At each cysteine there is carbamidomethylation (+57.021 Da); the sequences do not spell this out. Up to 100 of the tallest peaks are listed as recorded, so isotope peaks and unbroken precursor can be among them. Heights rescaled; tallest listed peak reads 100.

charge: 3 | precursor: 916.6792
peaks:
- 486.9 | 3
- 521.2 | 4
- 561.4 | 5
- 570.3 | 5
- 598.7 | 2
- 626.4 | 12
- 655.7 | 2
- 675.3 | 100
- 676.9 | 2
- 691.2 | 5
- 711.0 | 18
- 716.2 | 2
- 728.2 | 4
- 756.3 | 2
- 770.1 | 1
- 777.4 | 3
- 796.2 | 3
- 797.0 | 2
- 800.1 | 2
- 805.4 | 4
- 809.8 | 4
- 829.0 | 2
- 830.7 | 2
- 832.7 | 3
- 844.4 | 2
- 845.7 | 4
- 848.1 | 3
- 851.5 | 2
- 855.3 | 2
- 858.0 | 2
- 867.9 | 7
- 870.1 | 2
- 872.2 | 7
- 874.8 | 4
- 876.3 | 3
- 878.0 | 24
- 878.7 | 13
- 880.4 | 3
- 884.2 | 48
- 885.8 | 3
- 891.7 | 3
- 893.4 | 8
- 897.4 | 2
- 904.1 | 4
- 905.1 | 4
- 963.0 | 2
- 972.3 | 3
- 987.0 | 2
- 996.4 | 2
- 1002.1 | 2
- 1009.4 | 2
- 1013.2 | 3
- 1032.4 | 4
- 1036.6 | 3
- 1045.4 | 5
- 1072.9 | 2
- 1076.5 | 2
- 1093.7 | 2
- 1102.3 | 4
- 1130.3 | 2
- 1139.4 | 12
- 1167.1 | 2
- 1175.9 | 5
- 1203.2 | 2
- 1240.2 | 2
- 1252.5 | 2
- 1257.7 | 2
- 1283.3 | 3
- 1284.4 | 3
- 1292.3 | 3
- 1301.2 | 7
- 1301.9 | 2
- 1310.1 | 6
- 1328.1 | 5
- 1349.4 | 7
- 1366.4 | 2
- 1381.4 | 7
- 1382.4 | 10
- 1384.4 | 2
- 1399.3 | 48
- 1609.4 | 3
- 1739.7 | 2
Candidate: YAYFNGCSS(ph)PTAPLS(ph)PM(ox)S(ph)PPGYK (almost certain, 98%)
Formula: C113H165N26O44P3S2; Monoisotopic mass: 2747.0127 Da; Precursor mass error: +1.1 ppm; Intensity explained: 60%; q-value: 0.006; Protein match: Gap junction alpha-1 protein (Gja1, P23242); Protein positions: 265-287; Taxon: Mus musculus; Precursor neutral mass: 2747.016 Da; Order taken from the database: Y1-A2, F4-C7, P10-T11, P13-L14, P16-M17, S18-K23
Matched peaks:
| m/z | ion |
|---|---|
| 675.3 | y11^2 |
| 884.2 | precursor-H3PO4^3 |
| 1399.3 | b12 |
| 711.0 | y12^2 |
| 1139.4 | y9 |
| 626.4 | y11-H3PO4^2 |
| 1382.4 | b12-NH3 |
| 893.4 | y15^2 |
| 1349.4 | y11 |
| 1381.4 | b12-H2O |
| 1175.9 | y20^2 |
| 521.2 | y9-H3PO4^2 |
| 728.2 | y6 |
| 809.8 | y14^2 |
| 805.4 | b14^2 |
| 1032.4 | b9-H3PO4 |
| 876.3 | b7 |
| 777.4 | y7-H3PO4 |
| 972.3 | y8 |
| 1257.7 | y21^2 |

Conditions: The sample comes from Mus musculus. The study asks whether chitinase-like protein 3 (CHIL3), secreted by endothelial colony-forming cells, acts as a niche factor for neural stem cells. Mouse secondary neurospheres were cultured with recombinant CHIL3 or with control medium plus FGF-2 and EGF for 3 or 7 days, and their phosphoproteomes were compared by label-free nanoLC-MS/MS. Sample conditions: material: secondary neurospheres (neural stem cells). Proteins were digested with trypsin. Acquired on LTQ Orbitrap. Low-resolution MS/MS; allow 0.5 m/z on fragment masses.